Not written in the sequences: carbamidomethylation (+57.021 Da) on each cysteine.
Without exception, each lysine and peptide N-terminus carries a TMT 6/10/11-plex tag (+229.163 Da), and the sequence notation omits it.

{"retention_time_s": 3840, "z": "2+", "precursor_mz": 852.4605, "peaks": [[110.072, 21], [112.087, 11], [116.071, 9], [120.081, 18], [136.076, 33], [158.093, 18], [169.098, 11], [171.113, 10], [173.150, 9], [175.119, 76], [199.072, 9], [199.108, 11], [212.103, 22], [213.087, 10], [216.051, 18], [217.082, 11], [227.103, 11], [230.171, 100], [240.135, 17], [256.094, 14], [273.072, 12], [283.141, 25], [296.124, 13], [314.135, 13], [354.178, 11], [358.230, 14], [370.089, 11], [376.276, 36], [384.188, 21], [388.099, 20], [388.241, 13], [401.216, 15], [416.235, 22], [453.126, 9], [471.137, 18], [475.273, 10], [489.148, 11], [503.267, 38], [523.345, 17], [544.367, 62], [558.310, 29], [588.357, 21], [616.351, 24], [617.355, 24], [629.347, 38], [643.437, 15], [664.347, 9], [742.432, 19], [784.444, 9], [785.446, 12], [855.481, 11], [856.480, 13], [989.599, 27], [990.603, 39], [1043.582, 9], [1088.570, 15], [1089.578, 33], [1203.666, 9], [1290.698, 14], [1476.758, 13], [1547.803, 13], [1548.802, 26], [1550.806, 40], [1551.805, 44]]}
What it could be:
1. GESLPAAVSYVPER	confident
Mods: only the fixed ones; Molecular formula: C73[13C]4H123N18[15N]O24; Mass error: -1.7 ppm; Intensity explained: 34%; Cleavages seen: 7 of 13; Precursor neutral mass: 1702.906 Da; Order taken from the database: G1-E2, P5-A6, V8-V11, P12-E13
Peak identities: [(175.12, "y1+"), (401.22, "y3+"), (1088.57, "y10+"), (416.24, "b2+"), (503.27, "b3+"), (616.35, "b4+"), (784.44, "b6+"), (855.48, "b7+"), (158.09, "y1-NH3+"), (384.19, "y3-NH3+"), (388.24, "a2+"), (475.27, "a3+"), (588.36, "a4+"), (240.14, "int(PAA)"), (112.09, "immonium R-NH3"), (136.08, "immonium Y"), (230.17, "tag ion")]

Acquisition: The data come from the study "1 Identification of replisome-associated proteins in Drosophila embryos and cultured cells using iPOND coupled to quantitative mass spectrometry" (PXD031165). Source organism: Drosophila melanogaster. Sample details: extract: iPOND streptavidin pull-down of EdU-labelled nascent chromatin; multiplexed conditions: EdU pulse and thymidine chase replicates. Peptides were generated by digestion with trypsin. Which fragmentation method? HCD.